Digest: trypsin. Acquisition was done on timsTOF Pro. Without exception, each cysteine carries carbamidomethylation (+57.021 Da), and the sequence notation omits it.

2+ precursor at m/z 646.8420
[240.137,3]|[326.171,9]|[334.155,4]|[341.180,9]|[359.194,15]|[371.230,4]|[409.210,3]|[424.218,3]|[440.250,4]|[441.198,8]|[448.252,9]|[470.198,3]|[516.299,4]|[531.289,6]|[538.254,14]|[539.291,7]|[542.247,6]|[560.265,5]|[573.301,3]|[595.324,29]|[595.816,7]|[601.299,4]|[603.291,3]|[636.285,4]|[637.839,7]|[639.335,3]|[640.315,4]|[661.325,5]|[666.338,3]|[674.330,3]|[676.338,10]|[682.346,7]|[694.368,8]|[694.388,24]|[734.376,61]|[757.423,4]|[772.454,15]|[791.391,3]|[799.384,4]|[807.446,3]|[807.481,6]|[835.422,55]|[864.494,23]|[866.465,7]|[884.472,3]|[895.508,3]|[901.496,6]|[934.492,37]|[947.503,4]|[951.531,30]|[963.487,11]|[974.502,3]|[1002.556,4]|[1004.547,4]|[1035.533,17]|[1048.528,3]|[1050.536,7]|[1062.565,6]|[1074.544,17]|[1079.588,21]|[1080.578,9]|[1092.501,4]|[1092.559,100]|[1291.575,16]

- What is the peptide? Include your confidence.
  TVGTVTPVEDFK
Posterior probability: 0.99

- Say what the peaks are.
  y10: 1092.559
y6: 734.376
y7: 835.422
y8: 934.492
y10-18: 1074.544
y9: 1035.533
b4: 359.194
y4: 538.254
b4-18: 341.180
int(PVE): 326.171
int(PVED): 441.198
b9-18: 866.465
parent-18^2: 637.839
b5-18: 440.250
b3-18: 240.137
y3: 409.210
b9: 884.472

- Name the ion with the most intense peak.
  m/z 1092.559, ion y10, the last 10 residues (GTVTPVEDFK), charge 1+.

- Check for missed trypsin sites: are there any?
  Zero.